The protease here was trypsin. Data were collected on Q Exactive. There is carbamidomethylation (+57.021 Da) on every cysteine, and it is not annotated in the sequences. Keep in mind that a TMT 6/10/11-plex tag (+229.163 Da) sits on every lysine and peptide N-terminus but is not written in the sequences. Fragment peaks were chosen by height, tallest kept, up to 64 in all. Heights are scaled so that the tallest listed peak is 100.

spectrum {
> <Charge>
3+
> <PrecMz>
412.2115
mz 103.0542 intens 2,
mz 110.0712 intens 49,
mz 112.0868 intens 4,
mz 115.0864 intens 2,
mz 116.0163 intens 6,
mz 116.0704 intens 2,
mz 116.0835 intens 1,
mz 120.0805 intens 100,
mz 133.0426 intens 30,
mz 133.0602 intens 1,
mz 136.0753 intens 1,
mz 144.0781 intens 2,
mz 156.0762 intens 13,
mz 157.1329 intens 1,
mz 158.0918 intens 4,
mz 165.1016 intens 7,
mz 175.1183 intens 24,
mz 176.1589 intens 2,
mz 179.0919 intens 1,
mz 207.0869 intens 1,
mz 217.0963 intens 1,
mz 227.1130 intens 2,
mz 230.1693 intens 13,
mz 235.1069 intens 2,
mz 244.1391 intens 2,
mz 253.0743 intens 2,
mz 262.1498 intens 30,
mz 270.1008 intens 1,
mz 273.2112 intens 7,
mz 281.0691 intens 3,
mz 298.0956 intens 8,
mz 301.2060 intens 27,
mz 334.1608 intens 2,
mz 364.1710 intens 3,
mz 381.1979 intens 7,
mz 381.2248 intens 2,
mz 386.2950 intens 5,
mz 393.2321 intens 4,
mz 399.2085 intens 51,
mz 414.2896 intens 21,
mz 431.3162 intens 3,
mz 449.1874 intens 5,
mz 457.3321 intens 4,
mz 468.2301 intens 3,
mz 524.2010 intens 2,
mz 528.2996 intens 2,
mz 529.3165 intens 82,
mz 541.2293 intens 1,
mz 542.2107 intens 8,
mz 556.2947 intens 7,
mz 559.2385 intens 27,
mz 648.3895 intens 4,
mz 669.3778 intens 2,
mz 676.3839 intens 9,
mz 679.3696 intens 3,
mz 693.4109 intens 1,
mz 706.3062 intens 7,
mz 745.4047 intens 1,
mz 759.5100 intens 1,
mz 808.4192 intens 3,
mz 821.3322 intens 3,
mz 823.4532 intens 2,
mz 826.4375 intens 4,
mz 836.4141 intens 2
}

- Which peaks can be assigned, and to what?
  y1 +R	175.1183
y2 +S	262.1498
y3 +H	399.2085
y4 +C	559.2385
y5 +F	706.3062
y6 +D	821.3322
b1 +A	301.2060
b2 +L	414.2896
b3 +D	529.3165
b4 +F	676.3839
b5 +C	836.4141
y1-NH3	158.0918
y2-H2O	244.1391
y3-H2O	381.1979
y4-H2O	541.2293
y4-NH3	542.2107
a1	273.2112
a2	386.2950
a4	648.3895
a5	808.4192
internal-CH-CO	270.1008
internal-CH	298.0956
imm H	110.0712
imm R-NH3	112.0868
imm F	120.0805
imm C(cam)	133.0426
tag ion	230.1693

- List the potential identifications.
  ALDFCHSR (confidence 99%)

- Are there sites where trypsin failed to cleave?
  No, none.

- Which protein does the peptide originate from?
  non-specific serine/threonine protein kinase (NEMVEDRAFT_v1g166091, A7S3V6), residues 144 to 151.

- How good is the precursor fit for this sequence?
  With a calculated m/z of 412.2115, the error comes to 0.0 ppm.